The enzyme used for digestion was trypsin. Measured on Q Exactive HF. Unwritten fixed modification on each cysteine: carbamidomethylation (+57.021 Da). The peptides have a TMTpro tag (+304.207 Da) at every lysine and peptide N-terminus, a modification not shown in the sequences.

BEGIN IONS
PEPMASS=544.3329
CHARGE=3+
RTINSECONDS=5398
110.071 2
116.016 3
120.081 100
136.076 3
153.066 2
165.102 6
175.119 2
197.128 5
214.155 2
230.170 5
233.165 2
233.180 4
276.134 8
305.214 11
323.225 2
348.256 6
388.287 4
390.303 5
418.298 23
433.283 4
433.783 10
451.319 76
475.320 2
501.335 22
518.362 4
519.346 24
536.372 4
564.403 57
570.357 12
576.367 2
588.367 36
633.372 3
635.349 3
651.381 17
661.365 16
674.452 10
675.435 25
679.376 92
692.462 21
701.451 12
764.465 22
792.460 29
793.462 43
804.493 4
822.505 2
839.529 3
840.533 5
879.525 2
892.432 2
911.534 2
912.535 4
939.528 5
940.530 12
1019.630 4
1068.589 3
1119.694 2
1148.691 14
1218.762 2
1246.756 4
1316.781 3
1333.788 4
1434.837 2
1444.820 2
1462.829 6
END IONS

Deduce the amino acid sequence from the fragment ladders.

The precursor is at m/z 544.3329, its charge is 3+, and its neutral mass is 1629.977 Da.

y-ion ladder, read starting at the C-terminus, from H2O plus a proton (19.018):
y1 451.319: +432.301 = K(+304.21)
y2 564.403: +113.084 = L/I
y3 692.462: +128.059 = Q
y4 839.529: +147.067 = F
Intact peptide (MH+) less the final y ion: 791.46 = a gap, not read here

b ions in order from the N-terminus, measured from a proton (1.007):
b1 418.298: +417.291 = L/I with the terminal +304.21
b2 519.346: +101.048 = T
b3 679.376: +160.030 = C(+57.02)
b4 792.460: +113.084 = L/I
b5 939.528: +147.068 = F
Delta mass, final b ion to full peptide (MH+ minus water): 673.45 = a gap, not read here

The matched peptide reads LTCLFQLK and has a calculated mass of 1629.977 Da. These steps cannot tell L from I.

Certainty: secure, 99%
Explained peaks: 120.081 F immonium, 276.134 internal FQ, 305.214 tag ion, 390.303 a1, 418.298 b1, 451.319 y1, 501.335 b2-H2O, 519.346 b2, 564.403 y2, 651.381 a3, 661.365 b3-H2O, 674.452 y3-H2O, 675.435 y3-NH3, 679.376 b3, 692.462 y3, 764.465 a4, 792.460 b4, 822.505 y4-NH3, 839.529 y4, 911.534 a5, 939.528 b5